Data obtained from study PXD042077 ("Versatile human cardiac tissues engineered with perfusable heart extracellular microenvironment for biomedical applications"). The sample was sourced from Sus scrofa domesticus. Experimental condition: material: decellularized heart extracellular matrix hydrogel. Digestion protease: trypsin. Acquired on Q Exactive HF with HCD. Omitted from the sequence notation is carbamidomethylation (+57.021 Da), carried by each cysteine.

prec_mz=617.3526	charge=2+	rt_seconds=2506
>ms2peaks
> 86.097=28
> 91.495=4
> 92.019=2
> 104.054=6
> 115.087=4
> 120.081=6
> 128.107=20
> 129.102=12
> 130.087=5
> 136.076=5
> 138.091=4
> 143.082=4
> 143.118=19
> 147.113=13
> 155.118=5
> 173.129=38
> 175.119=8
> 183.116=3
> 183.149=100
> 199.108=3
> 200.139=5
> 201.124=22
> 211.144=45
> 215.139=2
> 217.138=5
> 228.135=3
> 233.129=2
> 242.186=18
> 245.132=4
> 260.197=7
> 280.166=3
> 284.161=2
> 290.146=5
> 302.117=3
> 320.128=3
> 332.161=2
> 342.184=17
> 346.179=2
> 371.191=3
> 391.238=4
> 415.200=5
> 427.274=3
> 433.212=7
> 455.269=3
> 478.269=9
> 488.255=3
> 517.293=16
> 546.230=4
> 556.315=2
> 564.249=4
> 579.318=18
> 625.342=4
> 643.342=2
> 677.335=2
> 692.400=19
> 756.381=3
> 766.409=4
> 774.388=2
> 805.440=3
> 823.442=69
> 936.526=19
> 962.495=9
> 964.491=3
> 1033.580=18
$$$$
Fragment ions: y1 +K = 147.113; y2 +L = 260.197; y3 +M = 391.238; y4 +S = 478.269; y5 +T = 579.318; y6 +I = 692.400; y7 +M = 823.442; y8 +I = 936.526; y9 +P = 1033.580; y9 2+ = 517.293; b2 +VT = 201.124; y1-H2O = 129.102; y1-NH3 = 130.087; y2-H2O = 242.186; y7-H2O = 805.440; b2-H2O = 183.116; b3-H2O = 280.166; a2 = 173.129; PI-CO internal = 183.149; TP internal = 199.108; PI internal = 211.144; IT internal = 215.139; IM-CO internal = 217.138; IM internal = 245.132; TSM-H2O internal = 302.117; TSM internal = 320.128; SML internal = 332.161; PIM internal = 342.184; MIT internal = 346.179; MITS internal = 433.212; PIMI internal = 455.269; PIMIT internal = 556.315; imm(L/I) = 86.097; imm(M) = 104.054
Peptide call: VTPIMITSMLK (prob. 99%)
Modified residues: none | Theoretical neutral mass: 1232.6873 Da | Mass error: +2.7 ppm | Explained intensity: 78% | Bond coverage: 9 of 10 | Precursor neutral mass: 1232.691 Da